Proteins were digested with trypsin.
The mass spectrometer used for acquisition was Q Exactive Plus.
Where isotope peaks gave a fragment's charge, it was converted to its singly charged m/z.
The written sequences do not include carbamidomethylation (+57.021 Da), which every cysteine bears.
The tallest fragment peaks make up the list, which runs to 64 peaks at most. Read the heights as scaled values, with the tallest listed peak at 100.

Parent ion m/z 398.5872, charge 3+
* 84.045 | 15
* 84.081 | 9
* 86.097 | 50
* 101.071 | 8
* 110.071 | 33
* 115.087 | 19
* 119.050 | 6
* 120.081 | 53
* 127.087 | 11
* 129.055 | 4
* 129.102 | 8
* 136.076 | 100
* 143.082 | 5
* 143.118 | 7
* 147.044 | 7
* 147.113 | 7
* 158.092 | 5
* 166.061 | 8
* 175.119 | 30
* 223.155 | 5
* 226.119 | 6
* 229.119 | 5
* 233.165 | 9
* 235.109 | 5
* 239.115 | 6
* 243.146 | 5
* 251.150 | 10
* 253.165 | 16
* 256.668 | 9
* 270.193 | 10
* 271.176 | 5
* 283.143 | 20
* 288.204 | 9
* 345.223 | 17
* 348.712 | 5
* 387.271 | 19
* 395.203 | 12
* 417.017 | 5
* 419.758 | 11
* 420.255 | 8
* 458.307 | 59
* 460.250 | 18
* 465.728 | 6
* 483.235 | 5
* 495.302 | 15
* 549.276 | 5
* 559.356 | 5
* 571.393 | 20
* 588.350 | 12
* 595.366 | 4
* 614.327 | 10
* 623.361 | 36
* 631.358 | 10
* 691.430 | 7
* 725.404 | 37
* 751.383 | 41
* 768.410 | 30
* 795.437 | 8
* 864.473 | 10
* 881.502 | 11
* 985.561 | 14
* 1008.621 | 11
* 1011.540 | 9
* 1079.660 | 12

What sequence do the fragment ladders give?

The precursor has m/z 398.5872 and charge 3+, which gives a neutral mass of 1192.740 Da.

y series, read from the C-terminus, beginning at water plus a proton (19.018):
y1 175.119: +156.101 = R
y2 288.204: +113.085 = L/I
y3 387.271: +99.067 = V
y4 458.307: +71.036 = A
y5 571.393: +113.086 = L/I
Spacing between the final y ion and MH+: 622.35 = an unread stretch

b series, read from the N-terminus, starting from a proton (1.007):
b2 270.193: +269.186 = a gap that may be L/I + R (this step gives no order)
b4 495.302: +225.109 = a gap that may be P + Q (this step gives no order)
b5 623.361: +128.059 = Q

From these steps alone: [269.186 Da][225.109 Da]QLAVLR. L = Leu or Ile.

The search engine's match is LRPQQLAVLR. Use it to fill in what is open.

269.186 = LR (calculated 269.185)
225.109 = PQ (calculated 225.111)
Peptide mass: 1192.740 Da (calculated).

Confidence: almost certain
Fragment ions: 84.045 (imm Q-NH3), 86.097 (imm L/I), 101.071 (imm Q), 127.087 (b2-NH3++), 158.092 (y1-NH3), 175.119 (y1), 253.165 (b2-NH3), 270.193 (b2), 271.176 (y2-NH3), 288.204 (y2), 387.271 (y3), 458.307 (y4), 495.302 (b4), 571.393 (y5), 595.366 (a5), 623.361 (b5)